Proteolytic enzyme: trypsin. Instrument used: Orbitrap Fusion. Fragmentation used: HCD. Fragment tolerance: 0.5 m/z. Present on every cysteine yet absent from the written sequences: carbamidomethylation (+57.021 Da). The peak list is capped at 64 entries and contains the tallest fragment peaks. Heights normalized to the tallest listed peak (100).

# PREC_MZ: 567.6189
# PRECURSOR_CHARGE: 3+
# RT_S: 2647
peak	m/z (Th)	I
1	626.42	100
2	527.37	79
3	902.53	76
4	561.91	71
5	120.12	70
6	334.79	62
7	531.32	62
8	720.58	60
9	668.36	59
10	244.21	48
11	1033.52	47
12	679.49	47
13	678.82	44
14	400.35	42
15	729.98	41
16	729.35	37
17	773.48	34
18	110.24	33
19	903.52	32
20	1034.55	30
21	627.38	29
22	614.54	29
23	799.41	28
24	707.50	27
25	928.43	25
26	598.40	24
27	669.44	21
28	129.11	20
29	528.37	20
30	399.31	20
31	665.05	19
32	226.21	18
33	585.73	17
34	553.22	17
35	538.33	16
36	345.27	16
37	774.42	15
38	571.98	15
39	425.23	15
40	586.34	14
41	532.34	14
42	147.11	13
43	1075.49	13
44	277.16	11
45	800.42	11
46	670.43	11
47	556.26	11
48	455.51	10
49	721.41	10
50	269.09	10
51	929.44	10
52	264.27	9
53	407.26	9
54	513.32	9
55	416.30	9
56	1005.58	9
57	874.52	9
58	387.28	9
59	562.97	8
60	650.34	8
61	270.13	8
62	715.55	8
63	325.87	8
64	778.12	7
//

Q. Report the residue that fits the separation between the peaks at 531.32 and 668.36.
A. That is a gap of 137.04, so it matches histidine (H) (residue mass 137.06).

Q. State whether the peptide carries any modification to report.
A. Modifications to report: none.

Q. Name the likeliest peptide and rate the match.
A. RLEQVFEMHGETPK (prob. 99%)

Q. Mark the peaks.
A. immonium H (110.24); immonium F (120.12); a1 or y1-18 (129.11); y1 (147.11); y2-18 (226.21); y2 (244.21); b4^2+ (264.27); y6-18^2+ (325.87); y6^2+ (334.79); y3 (345.27); b6^2+ (387.28); b3 (399.31); y7^2+ (400.35); y5-18 (513.32); b4 (527.37); b4 M+1 (528.37); y5 (531.32); y5 M+1 (532.34); y9^2+ (538.33); parent-18^3+ (561.91); b9^2+ (585.73); a5 (598.40); b10^2+ (614.54); b5 (626.42); b5 M+1 (627.38); y6-18 (650.34); y6 (668.36); y6 M+1 (669.44); b11^2+ (678.82); y12-18^2+ (707.50); b12-18^2+ (720.58); b12^2+ (729.35); b6 (773.48); b6 M+1 (774.42); b13^2+ (778.12); y7 (799.41); y7 M+1 (800.42); b7 (902.53); b7 M+1 (903.52); y8 (928.43); y8 M+1 (929.44); b8 (1033.52); b8 M+1 (1034.55); y9 (1075.49)

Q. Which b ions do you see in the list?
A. b3, b4, b5, b6, b7, b8, b9, b10, b11, b12 and b13.

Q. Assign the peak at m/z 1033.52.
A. What appears at m/z 1033.52 is b8, namely the first 8 residues (RLEQVFEM), charge 1+.

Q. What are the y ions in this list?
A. y1, y2, y3, y5, y6, y7, y8 and y9.

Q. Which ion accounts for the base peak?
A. The identity of the m/z 626.42 peak is b5: the first 5 residues (RLEQV), charge 1+.